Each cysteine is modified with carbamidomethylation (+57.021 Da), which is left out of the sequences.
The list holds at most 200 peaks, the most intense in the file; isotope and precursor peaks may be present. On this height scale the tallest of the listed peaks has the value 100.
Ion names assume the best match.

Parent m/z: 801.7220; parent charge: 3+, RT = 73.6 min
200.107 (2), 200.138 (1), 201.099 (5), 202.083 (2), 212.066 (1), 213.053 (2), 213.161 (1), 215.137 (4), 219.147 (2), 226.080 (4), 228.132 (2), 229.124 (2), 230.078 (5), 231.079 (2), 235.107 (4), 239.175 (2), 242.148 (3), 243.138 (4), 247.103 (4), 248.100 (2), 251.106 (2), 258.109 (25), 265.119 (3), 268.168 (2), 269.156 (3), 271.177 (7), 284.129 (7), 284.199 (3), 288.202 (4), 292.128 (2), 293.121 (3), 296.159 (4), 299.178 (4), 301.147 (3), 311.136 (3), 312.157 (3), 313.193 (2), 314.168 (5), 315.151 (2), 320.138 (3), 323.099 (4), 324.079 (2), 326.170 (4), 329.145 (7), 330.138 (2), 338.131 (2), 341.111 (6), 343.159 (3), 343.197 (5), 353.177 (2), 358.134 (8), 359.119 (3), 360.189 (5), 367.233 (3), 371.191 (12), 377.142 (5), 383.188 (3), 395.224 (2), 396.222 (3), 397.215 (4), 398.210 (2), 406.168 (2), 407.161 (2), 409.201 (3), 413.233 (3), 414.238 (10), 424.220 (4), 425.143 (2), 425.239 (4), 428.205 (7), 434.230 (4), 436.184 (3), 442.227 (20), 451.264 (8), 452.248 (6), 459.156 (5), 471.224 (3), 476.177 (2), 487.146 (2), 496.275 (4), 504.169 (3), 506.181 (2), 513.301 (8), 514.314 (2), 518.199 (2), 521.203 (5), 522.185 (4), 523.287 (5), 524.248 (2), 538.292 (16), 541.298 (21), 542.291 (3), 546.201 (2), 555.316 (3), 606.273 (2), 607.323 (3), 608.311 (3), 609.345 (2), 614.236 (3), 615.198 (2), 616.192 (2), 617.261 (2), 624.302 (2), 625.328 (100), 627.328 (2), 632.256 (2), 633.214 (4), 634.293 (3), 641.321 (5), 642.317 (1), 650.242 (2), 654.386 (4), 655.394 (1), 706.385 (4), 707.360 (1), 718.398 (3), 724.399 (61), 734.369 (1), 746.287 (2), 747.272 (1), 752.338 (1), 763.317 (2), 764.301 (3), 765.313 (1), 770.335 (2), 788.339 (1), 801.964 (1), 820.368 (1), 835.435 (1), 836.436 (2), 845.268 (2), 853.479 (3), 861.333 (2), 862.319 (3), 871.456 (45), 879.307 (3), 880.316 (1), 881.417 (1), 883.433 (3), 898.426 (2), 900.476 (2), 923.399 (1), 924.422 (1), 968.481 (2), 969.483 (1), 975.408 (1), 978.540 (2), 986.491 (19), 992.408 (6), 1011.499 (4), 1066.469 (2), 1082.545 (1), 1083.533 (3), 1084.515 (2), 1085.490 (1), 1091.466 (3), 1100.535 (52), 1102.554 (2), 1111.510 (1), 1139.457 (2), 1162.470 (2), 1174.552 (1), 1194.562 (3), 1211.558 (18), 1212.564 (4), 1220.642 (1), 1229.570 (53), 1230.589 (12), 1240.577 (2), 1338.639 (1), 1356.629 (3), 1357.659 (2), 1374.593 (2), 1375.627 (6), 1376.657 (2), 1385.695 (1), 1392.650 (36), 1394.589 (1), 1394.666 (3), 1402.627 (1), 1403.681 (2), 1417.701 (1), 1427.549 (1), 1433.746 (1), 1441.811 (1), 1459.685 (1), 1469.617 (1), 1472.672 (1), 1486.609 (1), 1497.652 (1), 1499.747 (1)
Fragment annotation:
| m/z | ion |
|---|---|
| 288.202 | y2 |
| 451.264 | y3 |
| 538.292 | y4 |
| 625.328 | y5 |
| 724.399 | y6 |
| 871.456 | y7 |
| 986.491 | y8 |
| 1100.535 | y9 |
| 1229.570 | y10 |
| 1392.650 | y11 |
| 258.109 | b3 |
| 371.191 | b4 |
| 442.227 | b5 |
| 541.298 | b6 |
| 654.386 | b7 |
| 883.433 | b9 |
| 1011.499 | b10 |
| 1174.552 | b11 |
| 271.177 | y2-NH3 |
| 434.230 | y3-NH3 |
| 607.323 | y5-H2O |
| 608.311 | y5-NH3 |
| 706.385 | y6-H2O |
| 707.360 | y6-NH3 |
| 968.481 | y8-H2O |
| 1211.558 | y10-H2O |
| 1375.627 | y11-NH3 |
| 752.338 | y12-NH3(2+) |
| 923.399 | y15-NH3(2+) |
| 353.177 | b4-H2O |
| 424.220 | b5-H2O |
| 523.287 | b6-H2O |
| 343.197 | a4 |
| 513.301 | a6 |
| 202.083 | internal DN-CO |
| 213.161 | internal VI |
| 230.078 | internal DN |
| 292.128 | internal QY |
| 296.159 | internal AEL-H2O |
| 314.168 | internal AEL |
| 338.131 | internal SSY |
| 343.159 | internal IDN |
| 358.134 | internal DNQ |
| 359.119 | internal END |
| 377.142 | internal NDF |
| 406.168 | internal NQY |
| 231.079 | internal DN M+1 |
| 655.394 | b7 M+1 |
| 969.483 | y8-H2O M+1 |
| 1212.564 | y10-H2O M+1 |
Peptide: GAELAVIDNQYENDFVSSYLR
Conf.: 99%
Chemical formula: C106H159N27O37
Precursor error: +2.1 ppm
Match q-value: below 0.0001
Protein: C-type lectin domain-containing protein (GSONMT00026718001, A0A060YM22)
Protein's organism: Oncorhynchus mykiss
Precursor neutral mass: 2402.144 Da

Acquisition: The sample derives from Oncorhynchus mykiss. The sample: material: posterior intestinal mucosa; treatment: Yersinia ruckeri biotype 2 (A7959-11) bath exposure; time: 3 days post exposure; extract: FASP tryptic digest. Proteolysis was carried out with trypsin. Spectra were acquired on TripleTOF 5600.